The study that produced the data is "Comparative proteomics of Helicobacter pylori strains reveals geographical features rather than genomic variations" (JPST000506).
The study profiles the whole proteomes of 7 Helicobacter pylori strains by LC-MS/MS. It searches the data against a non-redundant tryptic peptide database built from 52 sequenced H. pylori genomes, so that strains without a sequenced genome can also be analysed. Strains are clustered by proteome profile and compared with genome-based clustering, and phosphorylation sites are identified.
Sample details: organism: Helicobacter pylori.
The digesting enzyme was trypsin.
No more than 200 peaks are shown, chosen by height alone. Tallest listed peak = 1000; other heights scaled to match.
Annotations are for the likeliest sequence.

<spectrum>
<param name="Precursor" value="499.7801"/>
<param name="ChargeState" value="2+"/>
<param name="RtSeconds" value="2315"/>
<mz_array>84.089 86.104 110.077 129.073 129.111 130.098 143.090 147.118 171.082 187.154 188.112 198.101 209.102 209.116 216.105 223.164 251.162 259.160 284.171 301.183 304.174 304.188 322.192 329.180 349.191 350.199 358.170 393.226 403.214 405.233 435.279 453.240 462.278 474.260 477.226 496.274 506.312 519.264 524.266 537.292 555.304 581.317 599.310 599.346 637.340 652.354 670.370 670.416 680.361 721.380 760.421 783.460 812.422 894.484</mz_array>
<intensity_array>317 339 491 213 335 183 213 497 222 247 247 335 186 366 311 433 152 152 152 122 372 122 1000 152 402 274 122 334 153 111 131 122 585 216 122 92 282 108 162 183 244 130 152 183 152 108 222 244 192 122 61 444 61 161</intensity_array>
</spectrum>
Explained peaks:
349.191: y3
462.278: y4
599.346: y5
670.370: y6
783.460: y7
329.180: b3
519.264: b5-H2O
301.183: a3
Best candidate: NTLAHIAMK
Estimated probability: 0.95
PTMs: none | Molecular formula: C43H75N13O12S | Calculated mass: 997.5379 Da | Mass error: +7.8 ppm | Matched intensity: 17% | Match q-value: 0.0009